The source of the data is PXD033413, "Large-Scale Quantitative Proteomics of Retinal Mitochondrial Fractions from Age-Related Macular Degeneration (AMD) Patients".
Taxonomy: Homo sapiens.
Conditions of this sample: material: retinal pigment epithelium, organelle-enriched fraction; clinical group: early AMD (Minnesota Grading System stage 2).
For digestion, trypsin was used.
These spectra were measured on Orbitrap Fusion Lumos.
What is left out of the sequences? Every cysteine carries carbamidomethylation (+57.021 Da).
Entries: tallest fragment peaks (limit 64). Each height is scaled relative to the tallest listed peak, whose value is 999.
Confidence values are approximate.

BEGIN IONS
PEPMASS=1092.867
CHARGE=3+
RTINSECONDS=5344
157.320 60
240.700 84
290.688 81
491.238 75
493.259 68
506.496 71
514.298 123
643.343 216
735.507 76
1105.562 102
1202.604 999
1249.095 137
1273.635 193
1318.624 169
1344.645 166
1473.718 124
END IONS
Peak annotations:
  514.298 y4
  643.343 y5
  1105.562 y9
  1202.604 y10
  1249.095 y23++
  1273.635 y11
  1318.624 b14
  1473.718 y13
Sequences that fit: {"(-17.03)-QTPSGPTKPSEGPAKVEEEAAPSIFDEPLER": "probable"}
Modified residues: cyclisation to pyroglutamate on the N-terminus
Molecular formula: C143H222N36O52
Matched intensity: 75%
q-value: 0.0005
Order taken from the database: Q1-K8, P9-A14, K15-E18, E19-A20, S23-D26, P28-R31